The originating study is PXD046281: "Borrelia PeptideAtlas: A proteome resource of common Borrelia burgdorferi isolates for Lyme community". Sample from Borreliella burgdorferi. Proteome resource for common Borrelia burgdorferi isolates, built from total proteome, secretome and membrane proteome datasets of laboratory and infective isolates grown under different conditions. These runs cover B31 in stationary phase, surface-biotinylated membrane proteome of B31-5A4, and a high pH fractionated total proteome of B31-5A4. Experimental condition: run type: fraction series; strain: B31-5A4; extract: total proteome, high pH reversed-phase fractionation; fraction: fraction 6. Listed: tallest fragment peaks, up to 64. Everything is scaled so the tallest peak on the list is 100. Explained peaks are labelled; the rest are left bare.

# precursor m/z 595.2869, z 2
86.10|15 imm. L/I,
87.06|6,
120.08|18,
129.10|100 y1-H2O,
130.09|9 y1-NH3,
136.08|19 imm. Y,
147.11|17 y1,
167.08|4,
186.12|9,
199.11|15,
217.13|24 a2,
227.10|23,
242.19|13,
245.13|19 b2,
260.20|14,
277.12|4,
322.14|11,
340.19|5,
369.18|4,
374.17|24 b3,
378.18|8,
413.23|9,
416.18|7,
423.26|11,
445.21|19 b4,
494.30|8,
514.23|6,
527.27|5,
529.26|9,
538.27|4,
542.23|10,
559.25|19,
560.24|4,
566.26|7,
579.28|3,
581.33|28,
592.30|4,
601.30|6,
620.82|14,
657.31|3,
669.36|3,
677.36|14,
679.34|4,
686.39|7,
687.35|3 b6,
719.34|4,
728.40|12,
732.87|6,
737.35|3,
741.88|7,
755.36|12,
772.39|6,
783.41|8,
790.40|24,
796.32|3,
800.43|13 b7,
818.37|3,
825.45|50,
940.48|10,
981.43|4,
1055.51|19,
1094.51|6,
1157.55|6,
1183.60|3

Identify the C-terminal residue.
K = lysine.

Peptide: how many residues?
It contains 9 residues.

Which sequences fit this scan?
LMEAEILY(ph)K
Estimated probability: 0.99

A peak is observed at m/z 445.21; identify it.
The peak at m/z 445.21 is the ion b4, which here means the first 4 residues (LMEA), charge 1+.

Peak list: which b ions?
b2, b3, b4, b6 and b7.

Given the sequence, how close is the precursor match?
theoretical_mz=595.2824; error=+7.6 ppm.